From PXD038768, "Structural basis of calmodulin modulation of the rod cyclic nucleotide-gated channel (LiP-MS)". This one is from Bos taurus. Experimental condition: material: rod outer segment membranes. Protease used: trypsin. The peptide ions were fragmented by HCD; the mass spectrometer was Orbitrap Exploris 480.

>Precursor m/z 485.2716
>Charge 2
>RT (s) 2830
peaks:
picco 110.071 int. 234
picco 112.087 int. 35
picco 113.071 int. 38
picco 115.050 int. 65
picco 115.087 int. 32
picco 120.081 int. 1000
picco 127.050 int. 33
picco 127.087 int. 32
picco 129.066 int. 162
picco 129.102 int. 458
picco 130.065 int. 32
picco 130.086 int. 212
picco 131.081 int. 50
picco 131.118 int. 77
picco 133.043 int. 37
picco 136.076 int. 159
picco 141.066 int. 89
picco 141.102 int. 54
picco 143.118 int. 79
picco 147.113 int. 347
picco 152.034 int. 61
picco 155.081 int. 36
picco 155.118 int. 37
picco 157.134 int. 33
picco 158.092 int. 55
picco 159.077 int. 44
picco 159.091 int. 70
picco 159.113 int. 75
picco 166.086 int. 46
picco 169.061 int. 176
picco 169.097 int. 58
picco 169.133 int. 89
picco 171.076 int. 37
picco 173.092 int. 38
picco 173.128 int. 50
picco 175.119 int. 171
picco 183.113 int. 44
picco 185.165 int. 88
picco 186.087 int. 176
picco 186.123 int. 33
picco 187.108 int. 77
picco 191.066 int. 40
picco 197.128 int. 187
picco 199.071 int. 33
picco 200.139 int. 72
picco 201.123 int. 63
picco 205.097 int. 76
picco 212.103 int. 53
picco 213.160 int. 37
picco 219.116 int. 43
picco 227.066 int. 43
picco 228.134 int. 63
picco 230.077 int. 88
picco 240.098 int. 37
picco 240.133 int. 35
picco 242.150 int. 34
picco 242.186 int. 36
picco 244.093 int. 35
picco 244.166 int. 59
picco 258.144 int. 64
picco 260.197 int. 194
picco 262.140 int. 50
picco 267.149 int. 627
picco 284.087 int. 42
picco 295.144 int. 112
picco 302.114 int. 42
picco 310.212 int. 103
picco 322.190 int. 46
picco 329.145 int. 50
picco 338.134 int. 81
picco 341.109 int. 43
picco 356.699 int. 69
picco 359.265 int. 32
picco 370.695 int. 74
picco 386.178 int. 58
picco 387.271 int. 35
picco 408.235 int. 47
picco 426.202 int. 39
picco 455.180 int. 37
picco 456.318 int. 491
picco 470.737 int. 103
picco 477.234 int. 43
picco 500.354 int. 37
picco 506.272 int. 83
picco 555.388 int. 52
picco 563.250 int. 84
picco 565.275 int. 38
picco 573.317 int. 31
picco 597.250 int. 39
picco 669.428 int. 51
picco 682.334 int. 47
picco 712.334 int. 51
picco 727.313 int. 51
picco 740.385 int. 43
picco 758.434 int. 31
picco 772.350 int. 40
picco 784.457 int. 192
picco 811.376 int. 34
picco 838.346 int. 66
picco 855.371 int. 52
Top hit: GQDNVPVLK (almost certain)
Formula: C42H72N12O14
Backbone bonds with an ion: 7 of 8
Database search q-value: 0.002
Source protein: Sodium/potassium-transporting ATPase subunit alpha (ATP1A3, F1MR06)
Residues: 440-448
Taxon: Bos taurus
Termini: one end was not made by the enzyme
Order taken from the database: G1-Q2
Peak labels: y1 (147.113); y2 (260.197); y3 (359.265); y4 (456.318); y5 (555.388); y6 (669.428); y7 (784.457); b2 (186.087); y1-H2O (129.102); y1-NH3 (130.086); y2-H2O (242.186); b2-NH3 (169.061); b3-NH3 (284.087); a2 (158.092); int PVL (310.212); int DNV (329.145)